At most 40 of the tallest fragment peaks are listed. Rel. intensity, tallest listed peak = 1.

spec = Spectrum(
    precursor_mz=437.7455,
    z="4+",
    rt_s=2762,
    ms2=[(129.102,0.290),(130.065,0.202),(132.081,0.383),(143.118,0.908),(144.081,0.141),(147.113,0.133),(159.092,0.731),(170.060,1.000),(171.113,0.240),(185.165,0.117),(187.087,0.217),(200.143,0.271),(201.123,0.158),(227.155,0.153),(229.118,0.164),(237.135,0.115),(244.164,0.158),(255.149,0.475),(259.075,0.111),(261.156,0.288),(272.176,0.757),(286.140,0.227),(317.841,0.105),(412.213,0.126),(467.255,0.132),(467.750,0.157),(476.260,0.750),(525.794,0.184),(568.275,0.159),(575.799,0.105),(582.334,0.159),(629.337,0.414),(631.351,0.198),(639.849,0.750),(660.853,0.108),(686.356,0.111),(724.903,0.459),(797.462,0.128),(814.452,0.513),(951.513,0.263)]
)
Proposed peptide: WIGLDLVHGKPRDNK 99%
Chemical formula: C79H126N24O21 | Explained intensity: 67% | Cleavages seen: 9 of 14 | Organism: Mus musculus | Order not fixed by the main ion series: W1-I2, G3-L4, G9-K10, P11-D13
What each peak is: 143.12 [IG-28 internal], 272.18 [a2], 476.26 [y8^2+], 639.85 [y11^2+], 159.09 [imm(W)], 814.45 [y7], 724.90 [y13^2+], 629.34 [y5], 129.10 [y1-18], 261.16 [y2], 951.51 [y8], 171.11 [IG internal], 286.14 [GLD internal], 525.79 [y9^2+], 229.12 [LD internal], 582.33 [y10^2+], 201.12 [LD-28 internal], 467.75 [y8-17^2+], 147.11 [y1], 467.26 [y8-18^2+], 797.46 [b7], 237.14 [VH internal], 317.84 [y8^3+]

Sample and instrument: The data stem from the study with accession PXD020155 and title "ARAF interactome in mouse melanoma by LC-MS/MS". Origin (species): Mus musculus. Conditions of this sample: strain: NRAS-mutated mouse melanoma cells; material: cultured melanoma cells; medium: HAM F-12 with 10% fetal bovine serum; extract: anti-ARAF immunoprecipitation, on-bead tryptic digest. Cleaved with trypsin. Instrument: Q Exactive HF-X (fragmentation by HCD).